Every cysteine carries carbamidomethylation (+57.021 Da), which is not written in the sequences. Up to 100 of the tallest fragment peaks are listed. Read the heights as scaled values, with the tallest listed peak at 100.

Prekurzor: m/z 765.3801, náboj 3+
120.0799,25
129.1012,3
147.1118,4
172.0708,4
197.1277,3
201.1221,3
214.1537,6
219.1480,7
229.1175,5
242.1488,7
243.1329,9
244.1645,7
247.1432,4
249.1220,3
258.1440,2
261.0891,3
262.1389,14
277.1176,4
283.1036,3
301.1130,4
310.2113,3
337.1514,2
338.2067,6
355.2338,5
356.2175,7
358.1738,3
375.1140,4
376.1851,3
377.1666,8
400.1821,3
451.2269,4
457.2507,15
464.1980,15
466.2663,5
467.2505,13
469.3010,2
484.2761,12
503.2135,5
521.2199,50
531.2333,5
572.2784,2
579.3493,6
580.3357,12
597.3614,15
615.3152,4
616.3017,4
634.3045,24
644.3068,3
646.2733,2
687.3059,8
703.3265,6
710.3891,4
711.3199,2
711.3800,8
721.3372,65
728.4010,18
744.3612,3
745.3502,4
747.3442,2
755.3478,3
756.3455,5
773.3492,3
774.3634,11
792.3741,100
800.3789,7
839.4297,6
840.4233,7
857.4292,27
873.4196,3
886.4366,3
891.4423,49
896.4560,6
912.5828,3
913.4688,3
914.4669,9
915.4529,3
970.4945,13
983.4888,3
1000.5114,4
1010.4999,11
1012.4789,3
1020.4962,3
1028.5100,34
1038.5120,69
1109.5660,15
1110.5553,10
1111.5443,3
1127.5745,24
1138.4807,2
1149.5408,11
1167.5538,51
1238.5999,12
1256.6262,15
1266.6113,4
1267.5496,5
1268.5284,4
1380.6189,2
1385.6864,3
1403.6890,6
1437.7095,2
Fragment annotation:
- y1 +K, 147.1118
- y2 +D, 262.1389
- y3 +D, 377.1666
- y4 +S, 464.1980
- y5 +G, 521.2199
- y6 +L, 634.3045
- y7 +S, 721.3372
- y8 +A, 792.3741
- y9 +V, 891.4423
- y10 +F, 1038.5120
- y11 +E, 1167.5538
- y12 +V, 1266.6113
- b2 +QL, 242.1488
- b3 +L, 355.2338
- b4 +E, 484.2761
- b5 +L, 597.3614
- b6 +M, 728.4010
- b8 +EG, 914.4669
- b9 +N, 1028.5100
- b10 +V, 1127.5745
- b11 +E, 1256.6262
- b12 +F, 1403.6890
- y1-H2O, 129.1012
- y5-H2O, 503.2135
- y7-H2O, 703.3265
- y8-H2O, 774.3634
- y10-H2O, 1020.4962
- y11-H2O, 1149.5408
- b3-NH3, 338.2067
- b4-H2O, 466.2663
- b4-NH3, 467.2505
- b5-H2O, 579.3493
- b5-NH3, 580.3357
- b6-H2O, 710.3891
- b6-NH3, 711.3800
- b7-H2O, 839.4297
- b7-NH3, 840.4233
- b8-H2O, 896.4560
- b9-H2O, 1010.4999
- b10-H2O, 1109.5660
- b10-NH3, 1110.5553
- b11-H2O, 1238.5999
- b12-H2O, 1385.6864
- a2, 214.1537
- a9, 1000.5114
- int. GN, 172.0708
- int. SL, 201.1221
- int. FV-CO, 219.1480
- int. VE, 229.1175
- int. LE, 243.1329
- int. FV, 247.1432
- int. EF-CO, 249.1220
- int. VAS, 258.1440
- int. ME, 261.0891
- int. EF, 277.1176
- int. EGN-H2O, 283.1036
- int. EGN, 301.1130
- int. LLE, 356.2175
- int. VEF-H2O, 358.1738
- int. GSDD, 375.1140
- int. VEF, 376.1851
- int. EGNV, 400.1821
- int. LLEL, 469.3010
- imm(F), 120.0799
Peptide call: QLLELMEGNVEFVASLGSDDK
Confidence: 0.99
PTMs: none
Molecular formula: C99H160N24O36S
Bond coverage: 18 of 20
Observed mass: 2293.118 Da
Residues whose order the peaks leave open: Q1-L2, E7-G8

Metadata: Species of origin: Staphylococcus aureus. Digest: trypsin. MS/MS acquired on Orbitrap Fusion Lumos.